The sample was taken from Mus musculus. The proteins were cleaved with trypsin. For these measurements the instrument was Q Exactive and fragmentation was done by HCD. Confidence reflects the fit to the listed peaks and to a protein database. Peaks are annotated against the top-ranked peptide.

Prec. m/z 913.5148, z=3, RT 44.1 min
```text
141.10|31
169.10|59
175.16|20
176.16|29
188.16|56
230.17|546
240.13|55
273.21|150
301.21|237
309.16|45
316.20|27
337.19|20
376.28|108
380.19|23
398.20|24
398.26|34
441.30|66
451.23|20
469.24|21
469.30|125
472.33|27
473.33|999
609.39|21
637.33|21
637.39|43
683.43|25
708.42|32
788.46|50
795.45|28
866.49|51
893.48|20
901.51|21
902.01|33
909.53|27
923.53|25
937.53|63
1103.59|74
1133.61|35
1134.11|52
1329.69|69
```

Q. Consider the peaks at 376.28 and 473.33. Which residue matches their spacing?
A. Peak-to-peak difference 97.05; matches proline (P), residue mass 97.05.

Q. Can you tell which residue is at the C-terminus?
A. It is lysine (K).

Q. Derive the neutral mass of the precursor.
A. The m/z less the proton mass (1.00728), all multiplied by 3, is 2737.523 Da.

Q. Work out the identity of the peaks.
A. 141.10 is int(PA-CO) | 169.10 is int(PA) | 230.17 is cleaved tag | 240.13 is int(APA) | 273.21 is a(1) | 301.21 is b(1) | 337.19 is int(PAPA) | 376.28 is y(1) | 398.20 is int(PAASA) | 398.26 is b(2) | 441.30 is a(3) | 469.30 is b(3) | 473.33 is y(2) | 609.39 is a(5) | 637.39 is b(5) | 683.43 is int(PLK(tmt)D) | 708.42 is b(6) | 788.46 is y(10)^2+ | 795.45 is b(7) | 866.49 is b(8) | 901.51 is y(12)^2+ | 902.01 is y(12)^2+ M+1 | 909.53 is int(PEPLK(tmt)D) | 923.53 is b(15)^2+ | 937.53 is b(9) | 1133.61 is b(19)^2+ | 1134.11 is b(19)^2+ M+1

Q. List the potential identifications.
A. (tmt)-APAPAASAAPEPLK(tmt)DSAFDPK(tmt) (confidence 99%)

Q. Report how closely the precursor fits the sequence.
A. Computed m/z 913.5159, giving -1.2 ppm error.

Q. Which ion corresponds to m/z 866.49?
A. At m/z 866.49 the ion is b(8), which denotes the first 8 residues (APAPAASA), charge 1+.

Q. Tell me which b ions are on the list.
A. b1, b2, b3, b5, b6, b7, b8, b9, b15 and b19.